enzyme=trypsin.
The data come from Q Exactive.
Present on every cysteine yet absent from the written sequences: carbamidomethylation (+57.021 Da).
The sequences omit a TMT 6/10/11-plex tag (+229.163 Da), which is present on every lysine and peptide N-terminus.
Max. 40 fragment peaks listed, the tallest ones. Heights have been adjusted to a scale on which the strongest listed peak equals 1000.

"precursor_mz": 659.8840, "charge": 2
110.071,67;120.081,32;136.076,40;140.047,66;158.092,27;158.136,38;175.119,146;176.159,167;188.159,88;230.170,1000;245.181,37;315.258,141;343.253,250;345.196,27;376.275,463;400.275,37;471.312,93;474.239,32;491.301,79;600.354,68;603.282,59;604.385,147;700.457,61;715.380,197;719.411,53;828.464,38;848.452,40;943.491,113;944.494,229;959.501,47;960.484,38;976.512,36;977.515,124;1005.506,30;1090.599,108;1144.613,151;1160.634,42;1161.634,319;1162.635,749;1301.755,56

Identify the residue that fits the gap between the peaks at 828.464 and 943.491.
The step is 115.027; aspartate (D) has residue mass 115.027 and matches it.

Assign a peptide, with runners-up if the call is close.
LQEDLDK
Estimated probability: 99%

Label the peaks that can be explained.
mz,ion
230.170,intact tag
376.275,y1+
343.253,b1+
715.380,b4+
604.385,y3+
315.258,a1+
943.491,b6+
471.312,b2+
491.301,y2+
600.354,b3+
719.411,y4+
848.452,y5+
828.464,b5+
976.512,y6+

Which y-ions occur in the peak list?
y1, y2, y3, y4, y5 and y6.

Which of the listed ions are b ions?
b1, b2, b3, b4, b5 and b6.